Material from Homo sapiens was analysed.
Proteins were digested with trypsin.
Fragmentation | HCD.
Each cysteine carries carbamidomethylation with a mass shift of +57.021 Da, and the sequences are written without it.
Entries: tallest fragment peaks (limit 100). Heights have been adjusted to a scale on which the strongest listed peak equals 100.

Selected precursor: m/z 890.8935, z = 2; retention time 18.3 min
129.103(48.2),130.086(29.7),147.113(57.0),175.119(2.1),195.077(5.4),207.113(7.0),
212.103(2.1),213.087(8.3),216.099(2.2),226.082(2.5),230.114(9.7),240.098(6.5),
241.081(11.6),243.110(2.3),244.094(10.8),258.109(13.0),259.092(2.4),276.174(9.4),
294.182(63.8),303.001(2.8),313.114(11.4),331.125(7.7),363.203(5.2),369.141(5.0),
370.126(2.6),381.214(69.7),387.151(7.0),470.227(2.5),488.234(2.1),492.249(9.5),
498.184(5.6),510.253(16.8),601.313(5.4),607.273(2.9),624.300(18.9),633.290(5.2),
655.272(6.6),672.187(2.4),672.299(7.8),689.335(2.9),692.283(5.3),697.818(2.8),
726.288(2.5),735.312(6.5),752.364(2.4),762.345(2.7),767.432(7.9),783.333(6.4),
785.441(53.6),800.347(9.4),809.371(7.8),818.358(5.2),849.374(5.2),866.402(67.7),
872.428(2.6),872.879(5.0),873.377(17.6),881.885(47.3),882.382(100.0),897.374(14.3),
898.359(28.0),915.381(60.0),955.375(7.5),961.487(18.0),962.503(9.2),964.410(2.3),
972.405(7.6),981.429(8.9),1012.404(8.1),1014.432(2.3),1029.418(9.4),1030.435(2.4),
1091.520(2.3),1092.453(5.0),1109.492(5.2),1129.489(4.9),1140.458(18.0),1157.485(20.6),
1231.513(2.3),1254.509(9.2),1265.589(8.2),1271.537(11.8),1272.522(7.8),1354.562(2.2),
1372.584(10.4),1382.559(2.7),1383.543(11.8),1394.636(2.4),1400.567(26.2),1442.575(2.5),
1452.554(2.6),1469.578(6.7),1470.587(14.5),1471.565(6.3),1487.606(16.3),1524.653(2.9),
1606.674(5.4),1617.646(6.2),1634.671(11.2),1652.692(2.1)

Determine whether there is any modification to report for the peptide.
No, none.

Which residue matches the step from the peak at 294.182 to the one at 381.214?
Difference 87.032, in line with serine (S) (residue mass 87.032).

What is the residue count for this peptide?
15 residues.

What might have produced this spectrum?
QEEERQDGGQNESFK
ID confidence: 99%

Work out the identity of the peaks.
mz,ion
147.113,y1
294.182,y2
381.214,y3
510.253,y4
624.300,y5
752.364,y6
809.371,y7
866.402,y8
981.429,y9
1109.492,y10
1265.589,y11
633.290,y11²⁺
1394.636,y12
697.818,y12²⁺
762.345,y13²⁺
258.109,b2
387.151,b3
672.299,b5
800.347,b6
915.381,b7
972.405,b8
1029.418,b9
1157.485,b10
1271.537,b11
1400.567,b12
1487.606,b13
1634.671,b14
129.103,y1-H2O
130.086,y1-NH3
276.174,y2-H2O
363.203,y3-H2O
492.249,y4-H2O
607.273,y5-NH3
849.374,y8-NH3
964.410,y9-NH3
1092.453,y10-NH3
818.358,y14-NH3²⁺
240.098,b2-H2O
241.081,b2-NH3
369.141,b3-H2O
370.126,b3-NH3
498.184,b4-H2O
655.272,b5-NH3
783.333,b6-NH3
897.374,b7-H2O
898.359,b7-NH3
955.375,b8-NH3
1012.404,b9-NH3
1140.458,b10-NH3
1254.509,b11-NH3
1382.559,b12-H2O
1383.543,b12-NH3
692.283,b12-NH3²⁺
1469.578,b13-H2O
1470.587,b13-NH3
1617.646,b14-NH3
230.114,a2
1129.489,a10
1372.584,a12
1606.674,a14
881.885,parent-H2O²⁺
882.382,parent-NH3²⁺
216.099,int(QD-CO)
243.110,int(QN)
244.094,int(QD)
259.092,int(EE)
313.114,int(NES-H2O)
331.125,int(NES)